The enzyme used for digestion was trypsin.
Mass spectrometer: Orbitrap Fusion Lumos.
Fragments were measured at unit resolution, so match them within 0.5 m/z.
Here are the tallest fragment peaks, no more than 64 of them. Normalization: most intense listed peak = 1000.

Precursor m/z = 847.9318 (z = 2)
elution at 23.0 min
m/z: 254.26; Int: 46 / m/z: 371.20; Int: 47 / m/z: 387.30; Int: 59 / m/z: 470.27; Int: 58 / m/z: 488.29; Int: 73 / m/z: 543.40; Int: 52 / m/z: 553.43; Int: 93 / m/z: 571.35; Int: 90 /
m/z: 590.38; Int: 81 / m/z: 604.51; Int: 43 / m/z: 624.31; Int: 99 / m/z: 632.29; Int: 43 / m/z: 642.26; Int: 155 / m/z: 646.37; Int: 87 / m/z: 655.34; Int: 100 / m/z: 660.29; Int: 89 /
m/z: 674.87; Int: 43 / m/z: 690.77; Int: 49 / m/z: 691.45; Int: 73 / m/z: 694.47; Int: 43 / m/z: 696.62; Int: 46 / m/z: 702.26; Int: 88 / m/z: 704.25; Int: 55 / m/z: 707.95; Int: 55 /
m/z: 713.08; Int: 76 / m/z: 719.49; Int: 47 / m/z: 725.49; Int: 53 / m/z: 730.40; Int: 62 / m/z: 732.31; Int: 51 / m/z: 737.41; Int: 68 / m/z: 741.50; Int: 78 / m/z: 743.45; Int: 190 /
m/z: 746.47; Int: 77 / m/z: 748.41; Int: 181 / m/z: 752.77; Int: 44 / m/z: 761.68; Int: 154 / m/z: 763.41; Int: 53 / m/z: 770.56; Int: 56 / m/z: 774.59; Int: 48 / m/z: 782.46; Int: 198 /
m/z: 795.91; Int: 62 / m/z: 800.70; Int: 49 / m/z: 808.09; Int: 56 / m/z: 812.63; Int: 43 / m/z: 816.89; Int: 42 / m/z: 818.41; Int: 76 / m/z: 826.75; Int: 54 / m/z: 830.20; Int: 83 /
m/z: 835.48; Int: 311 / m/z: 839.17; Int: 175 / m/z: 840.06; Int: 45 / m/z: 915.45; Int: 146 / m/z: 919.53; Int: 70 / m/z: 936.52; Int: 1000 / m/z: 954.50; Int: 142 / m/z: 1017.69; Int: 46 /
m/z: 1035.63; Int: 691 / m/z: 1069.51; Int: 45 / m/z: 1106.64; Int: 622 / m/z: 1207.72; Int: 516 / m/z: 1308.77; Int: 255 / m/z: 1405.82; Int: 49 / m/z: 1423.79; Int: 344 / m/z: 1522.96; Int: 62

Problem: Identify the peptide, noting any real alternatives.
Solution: ATVDTTAVTSGTGETKR (high, 99%)

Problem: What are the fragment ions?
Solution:
254.26: b3-H2O
470.27: b5-H2O
488.29: b5
571.35: b6-H2O
590.38: y5
604.51: y12 2+
632.29: a7
642.26: b7-H2O
660.29: b7
691.45: y6
730.40: y7-H2O
741.50: b8-H2O
748.41: y7
812.63: y16 2+
818.41: y8-NH3
835.48: y8
839.17: precursor-H2O 2+
936.52: y9
1017.69: y10-H2O
1035.63: y10
1106.64: y11
1207.72: y12
1308.77: y13
1405.82: y14-H2O
1423.79: y14
1522.96: y15